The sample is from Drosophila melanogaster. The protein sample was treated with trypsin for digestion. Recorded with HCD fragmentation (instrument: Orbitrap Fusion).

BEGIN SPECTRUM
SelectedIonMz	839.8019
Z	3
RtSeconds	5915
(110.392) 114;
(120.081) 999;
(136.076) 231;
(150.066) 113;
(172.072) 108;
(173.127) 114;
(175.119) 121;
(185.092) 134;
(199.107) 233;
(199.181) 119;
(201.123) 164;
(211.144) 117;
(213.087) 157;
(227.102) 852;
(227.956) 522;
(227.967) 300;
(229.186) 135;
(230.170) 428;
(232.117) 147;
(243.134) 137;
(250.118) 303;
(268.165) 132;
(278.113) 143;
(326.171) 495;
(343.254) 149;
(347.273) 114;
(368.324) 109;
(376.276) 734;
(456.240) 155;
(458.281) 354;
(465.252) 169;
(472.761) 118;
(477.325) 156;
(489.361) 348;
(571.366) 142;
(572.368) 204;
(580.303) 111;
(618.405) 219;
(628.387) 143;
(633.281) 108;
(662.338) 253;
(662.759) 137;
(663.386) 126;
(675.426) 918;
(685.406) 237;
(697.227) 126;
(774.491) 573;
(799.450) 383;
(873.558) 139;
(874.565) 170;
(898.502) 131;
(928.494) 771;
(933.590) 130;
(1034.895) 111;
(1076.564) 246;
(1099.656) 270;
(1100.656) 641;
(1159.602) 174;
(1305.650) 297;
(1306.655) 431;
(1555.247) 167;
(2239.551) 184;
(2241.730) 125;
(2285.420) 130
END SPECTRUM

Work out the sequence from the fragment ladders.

The precursor at m/z 839.8019 with charge 3+ has a neutral mass of 2516.384 Da.

The y series is read from the C-terminus and starts from water plus a proton (19.018):
y1 376.276: +357.258 = K(+229.16)
y2 489.361: +113.085 = L/I
y3 618.405: +129.044 = E
y4 675.426: +57.021 = G
y5 774.491: +99.065 = V
y6 873.558: +99.067 = V
y8 1099.656: +226.098 = a gap, perhaps E + P
From the last y ion up to MH+: 1417.74 = an unread stretch

b series | from N-terminus | start H+ (1.007):
b1 343.254: +342.247 = L/I with the terminal +229.16
b2 458.281: +115.027 = D
b3 571.366: +113.085 = L/I
b4 628.387: +57.021 = G
b5 685.406: +57.019 = G
b6 799.450: +114.044 = N
b7 928.494: +129.044 = E
b 1305.650: +377.156 = an unread stretch

b 1305.650 plus y 1099.656 differs from the neutral mass plus two protons by 113.09 = L/I

These steps get as far as (tmt)-LDLGGNE[377.156 Da]L[226.098 Da]VVGELK(tmt), leaving the gaps open. L = Leu or Ile.

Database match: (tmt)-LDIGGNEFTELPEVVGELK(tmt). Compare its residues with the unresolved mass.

377.156: FTE, 377.159 by calculation
226.098: PE, 226.095 by calculation
Calculated mass 2516.378 Da; observed 2516.384 Da.

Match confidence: very high
Explained peaks:
- F immonium, 120.081
- internal GN, 172.072
- internal PE-CO, 199.107
- internal LP, 211.144
- internal PE, 227.102
- cleaved tag, 230.170
- internal EL, 243.134
- internal PEV, 326.171
- b1, 343.254
- y1, 376.276
- b2, 458.281
- y2, 489.361
- b3, 571.366
- y3, 618.405
- b4, 628.387
- y4, 675.426
- b5, 685.406
- y5, 774.491
- b6, 799.450
- y6, 873.558
- b7, 928.494
- y8, 1099.656
- b10, 1305.650
- b10 M+1, 1306.655